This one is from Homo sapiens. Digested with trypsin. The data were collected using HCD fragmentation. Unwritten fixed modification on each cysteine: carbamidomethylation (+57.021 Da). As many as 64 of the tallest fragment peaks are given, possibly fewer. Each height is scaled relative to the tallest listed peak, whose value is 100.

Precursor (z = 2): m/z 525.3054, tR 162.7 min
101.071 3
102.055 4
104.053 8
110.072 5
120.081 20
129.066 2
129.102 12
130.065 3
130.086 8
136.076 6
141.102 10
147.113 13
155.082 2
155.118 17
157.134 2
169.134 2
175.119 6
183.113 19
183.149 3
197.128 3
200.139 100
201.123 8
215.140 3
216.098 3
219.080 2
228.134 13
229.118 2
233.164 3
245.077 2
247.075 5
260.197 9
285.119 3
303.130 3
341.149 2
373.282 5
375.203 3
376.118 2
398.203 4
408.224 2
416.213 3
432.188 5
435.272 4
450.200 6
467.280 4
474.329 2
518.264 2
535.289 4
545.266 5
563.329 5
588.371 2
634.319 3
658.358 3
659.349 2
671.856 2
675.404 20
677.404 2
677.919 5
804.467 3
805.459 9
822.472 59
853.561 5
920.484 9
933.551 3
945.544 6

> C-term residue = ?
The residue is lysine (K).

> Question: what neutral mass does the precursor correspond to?
In daltons, 1048.596, from (m/z − 1.00728) × 2.

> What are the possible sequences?
NIFSNTLLK
Probability: 99%
Alternative assignments: none close

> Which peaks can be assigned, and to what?
120.08 = immonium F | 129.10 = y1-H2O | 130.09 = y1-NH3 | 147.11 = y1 | 197.13 = TL-H2O internal | 200.14 = a2 | 215.14 = TL internal | 216.10 = NT internal | 228.13 = b2 | 260.20 = y2 | 285.12 = SNT-H2O internal | 303.13 = SNT internal | 373.28 = y3 | 375.20 = b3 | 416.21 = SNTL internal | 450.20 = FSNT internal | 474.33 = y4 | 588.37 = y5 | 675.40 = y6 | 804.47 = y7-H2O | 822.47 = y7

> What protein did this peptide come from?
WD repeat-containing protein 62 (WDR62, O43379), residues 453 to 461.

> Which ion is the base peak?
m/z 200.139 represents a2, namely the first 2 residues (NI), charge 1+, minus CO.